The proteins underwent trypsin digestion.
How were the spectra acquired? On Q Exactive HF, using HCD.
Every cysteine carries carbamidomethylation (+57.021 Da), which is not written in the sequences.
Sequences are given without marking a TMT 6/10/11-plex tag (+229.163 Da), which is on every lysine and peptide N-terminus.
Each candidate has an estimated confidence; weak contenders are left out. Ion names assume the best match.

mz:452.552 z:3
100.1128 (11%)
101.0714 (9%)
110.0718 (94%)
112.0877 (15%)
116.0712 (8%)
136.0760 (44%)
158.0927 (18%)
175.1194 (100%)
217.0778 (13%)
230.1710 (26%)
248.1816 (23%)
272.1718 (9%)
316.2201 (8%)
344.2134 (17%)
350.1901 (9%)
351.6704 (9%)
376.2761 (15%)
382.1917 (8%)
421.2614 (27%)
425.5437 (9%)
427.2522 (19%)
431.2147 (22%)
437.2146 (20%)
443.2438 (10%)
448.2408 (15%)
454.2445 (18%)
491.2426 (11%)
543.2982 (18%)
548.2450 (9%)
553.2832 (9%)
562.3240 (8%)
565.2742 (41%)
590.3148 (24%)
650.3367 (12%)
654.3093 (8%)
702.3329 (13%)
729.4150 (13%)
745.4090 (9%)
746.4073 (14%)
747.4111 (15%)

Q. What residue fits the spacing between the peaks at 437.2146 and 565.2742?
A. The observed gap, 128.0596, agrees with the residue mass of glutamine (Q), 128.0586.

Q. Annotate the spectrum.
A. y1 = 175.1194, imm. H = 110.0718, imm. Y = 136.0760, y4 = 565.2742, tag ion = 230.1710, b3-64 = 590.3148, p-64(3+) = 431.2147, y3 = 437.2146, b2-64 = 427.2522, y1-17 = 158.0927, b1 = 344.2134, imm. R-17 = 112.0877, y5 = 702.3329, y4-17 = 548.2450, imm. Q = 101.0714, y5(2+) = 351.6704, a1 = 316.2201, b3 = 654.3093

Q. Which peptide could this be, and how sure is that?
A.
* NM(+15.99)YHQFDR | 0.99

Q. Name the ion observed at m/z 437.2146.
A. The m/z 437.2146 peak is y3, meaning the last 3 residues (FDR), charge 1+.